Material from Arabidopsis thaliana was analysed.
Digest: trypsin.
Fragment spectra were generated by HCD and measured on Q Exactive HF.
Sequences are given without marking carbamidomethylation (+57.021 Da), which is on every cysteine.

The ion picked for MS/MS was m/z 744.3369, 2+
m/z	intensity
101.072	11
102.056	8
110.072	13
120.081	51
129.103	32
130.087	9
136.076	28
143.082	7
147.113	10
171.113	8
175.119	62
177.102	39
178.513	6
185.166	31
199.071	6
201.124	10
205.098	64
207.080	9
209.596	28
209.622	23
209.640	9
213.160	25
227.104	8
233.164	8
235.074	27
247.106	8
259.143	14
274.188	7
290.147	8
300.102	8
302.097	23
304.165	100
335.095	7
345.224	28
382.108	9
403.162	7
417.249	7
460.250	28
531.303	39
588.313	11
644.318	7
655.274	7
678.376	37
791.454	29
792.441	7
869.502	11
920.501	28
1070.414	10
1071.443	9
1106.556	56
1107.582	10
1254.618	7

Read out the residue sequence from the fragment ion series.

Charge 2+ and m/z 744.3369 put the neutral mass of the precursor at 1486.659 Da.

y series | from C-terminus | start H2O + H+ (19.018):
y1 175.119: +156.101 = R
y2 274.188: +99.069 = V
y3 345.224: +71.036 = A
y4 531.303: +186.079 = W
y5 678.376: +147.073 = F
y6 791.454: +113.078 = L/I
y7 920.501: +129.047 = E
y9 1106.556: +186.055 = perhaps A + D, or E + G (order unknown)
What is left from the last y ion to MH+: 381.11 = unidentified residues

b series, N-terminal residue first, counted from a proton (1.007):
b2 235.074: +234.067 = perhaps M(+15.99) + S (order unknown)
b3 382.108: +147.034 = M(+15.99)

What the steps support is [234.067]M(ox)[186.055]ELFWAVR; they leave the rest open. Leu and Ile weigh the same, so both are written L.

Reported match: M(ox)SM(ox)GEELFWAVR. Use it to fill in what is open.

Gap 234.067 -> M(ox)S (234.067)
Gap 186.055 -> GE (186.064)
Whole peptide: calculated 1486.658 Da, measured 1486.659.

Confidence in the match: firm
Labelled peaks: 175.12 (y1), 274.19 (y2), 345.22 (y3), 531.30 (y4), 678.38 (y5), 791.45 (y6), 920.50 (y7), 1106.56 (y9), 235.07 (b2), 382.11 (b3), 207.08 (a2), 102.06 (Imm-E), 120.08 (Imm-F)